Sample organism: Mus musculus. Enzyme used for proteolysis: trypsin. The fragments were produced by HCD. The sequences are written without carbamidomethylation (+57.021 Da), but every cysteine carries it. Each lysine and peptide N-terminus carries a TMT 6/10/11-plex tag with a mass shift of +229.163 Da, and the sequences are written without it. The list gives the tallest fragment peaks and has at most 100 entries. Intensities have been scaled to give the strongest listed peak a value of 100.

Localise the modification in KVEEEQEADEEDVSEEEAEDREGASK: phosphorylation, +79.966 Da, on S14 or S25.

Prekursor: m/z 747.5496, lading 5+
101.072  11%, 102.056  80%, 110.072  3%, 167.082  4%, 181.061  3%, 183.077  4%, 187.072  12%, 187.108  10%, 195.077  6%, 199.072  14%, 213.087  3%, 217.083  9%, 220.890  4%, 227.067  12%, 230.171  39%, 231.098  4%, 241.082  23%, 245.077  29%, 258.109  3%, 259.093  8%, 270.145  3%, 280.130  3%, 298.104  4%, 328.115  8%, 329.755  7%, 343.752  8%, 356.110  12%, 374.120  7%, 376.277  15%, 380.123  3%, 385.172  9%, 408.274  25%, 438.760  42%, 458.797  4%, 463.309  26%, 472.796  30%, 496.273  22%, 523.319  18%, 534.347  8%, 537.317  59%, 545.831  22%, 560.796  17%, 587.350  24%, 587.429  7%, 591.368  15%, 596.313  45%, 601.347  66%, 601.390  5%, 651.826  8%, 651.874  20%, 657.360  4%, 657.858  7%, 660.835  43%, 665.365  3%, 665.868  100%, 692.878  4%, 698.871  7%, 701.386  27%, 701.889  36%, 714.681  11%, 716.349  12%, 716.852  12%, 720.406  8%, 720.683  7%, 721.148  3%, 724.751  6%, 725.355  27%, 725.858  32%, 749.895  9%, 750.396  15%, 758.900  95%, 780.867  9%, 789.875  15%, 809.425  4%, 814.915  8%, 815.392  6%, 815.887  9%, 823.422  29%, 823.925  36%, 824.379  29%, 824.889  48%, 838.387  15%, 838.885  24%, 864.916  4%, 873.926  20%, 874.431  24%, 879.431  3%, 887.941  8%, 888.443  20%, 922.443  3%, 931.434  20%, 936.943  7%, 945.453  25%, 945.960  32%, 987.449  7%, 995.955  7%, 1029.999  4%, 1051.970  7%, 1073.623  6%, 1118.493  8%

S14 bears the modification, and the peptide is KVEEEQEADEEDVS(ph)EEEAEDREGASK. Looking at y6^2 at 438.760, y9^2 at 596.313 and y10^2 at 660.835, the match is with S14, not with S25.

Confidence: 99%
Labelled peaks:
- imm. Q, 101.072
- imm. E, 102.056
- internal AD, 187.072
- internal DE-CO, 217.083
- internal DE-H2O, 227.067
- whole tag, 230.171
- internal EE-CO, 231.098
- internal EE-H2O, 241.082
- internal DE, 245.077
- internal EQ, 258.109
- internal EE, 259.093
- b2^2, 343.752
- internal DEE-H2O, 356.110
- internal DEE, 374.120
- y1, 376.277
- b3^2, 408.274
- y6^2, 438.760
- y2, 463.309
- b4^2, 472.796
- y7^2, 496.273
- y3, 534.347
- b5^2, 537.317
- y8^2, 560.796
- b1, 587.429
- y4, 591.368
- y9^2, 596.313
- b6^2, 601.347
- y10-H2O^2, 651.826
- b7-NH3^2, 657.360
- y10^2, 660.835
- b7^2, 665.868
- b8-NH3^2, 692.878
- b8^2, 701.386
- b8^2 13C, 701.889
- y11-H2O^2, 716.349
- y11-H2O^2 13C, 716.852
- y5, 720.406
- y11^2, 725.355
- y11^2 13C, 725.858
- b9-H2O^2, 749.895
- b9-H2O^2 13C, 750.396
- b9^2, 758.900
- y12-H2O^2, 780.867
- y12^2, 789.875
- b10-NH3^2, 814.915
- b10^2, 823.422
- b10^2 13C, 823.925
- y14-H3PO4^2, 873.926
- y14-H3PO4^2 13C, 874.431
- b11-NH3^2, 879.431
- b11^2, 887.941
- y15-H3PO4^2, 931.434
- b12-NH3^2, 936.943
- b12^2, 945.453
- b12^2 13C, 945.960
- y16-H3PO4^2, 995.955
- b5, 1073.623